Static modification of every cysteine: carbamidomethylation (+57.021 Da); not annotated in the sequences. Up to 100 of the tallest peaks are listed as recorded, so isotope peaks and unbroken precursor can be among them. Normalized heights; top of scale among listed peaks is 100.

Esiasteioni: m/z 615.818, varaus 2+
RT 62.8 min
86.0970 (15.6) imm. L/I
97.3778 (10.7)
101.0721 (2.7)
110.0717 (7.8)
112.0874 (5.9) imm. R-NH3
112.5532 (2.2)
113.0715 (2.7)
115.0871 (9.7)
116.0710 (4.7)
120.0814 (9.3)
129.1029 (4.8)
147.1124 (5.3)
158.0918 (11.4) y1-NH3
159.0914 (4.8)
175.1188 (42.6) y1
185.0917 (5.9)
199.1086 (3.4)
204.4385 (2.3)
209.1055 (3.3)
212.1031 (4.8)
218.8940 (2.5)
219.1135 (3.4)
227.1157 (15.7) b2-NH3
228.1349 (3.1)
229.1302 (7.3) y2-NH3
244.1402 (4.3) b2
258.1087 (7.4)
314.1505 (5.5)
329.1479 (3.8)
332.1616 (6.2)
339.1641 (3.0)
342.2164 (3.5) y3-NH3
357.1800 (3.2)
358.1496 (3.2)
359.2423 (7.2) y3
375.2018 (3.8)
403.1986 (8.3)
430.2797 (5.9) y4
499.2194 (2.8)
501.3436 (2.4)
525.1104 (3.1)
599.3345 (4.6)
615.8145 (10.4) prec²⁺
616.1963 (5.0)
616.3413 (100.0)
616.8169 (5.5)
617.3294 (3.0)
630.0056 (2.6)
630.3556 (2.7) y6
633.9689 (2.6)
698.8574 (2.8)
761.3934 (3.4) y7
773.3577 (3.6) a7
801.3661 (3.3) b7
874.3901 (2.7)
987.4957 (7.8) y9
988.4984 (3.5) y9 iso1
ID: SRPEMAEALAR, firm, 99%
Elemental formula: C50H87N17O17S
Calculated mass: 1229.6187 Da
Explained intensity: 36%
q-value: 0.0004
Species: Chlamydomonas reinhardtii
Neutral mass: 1229.621 Da
Order not shown by the fragments: S1-R2, P3-E4, A6-E7, L9-A10

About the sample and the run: organism=Chlamydomonas reinhardtii. Conditions of this sample: strain: M32; genotype: wild type; material: isolated cilia. The proteins were cleaved with trypsin. The instrument in this experiment was Q Exactive HF; ions were fragmented by HCD.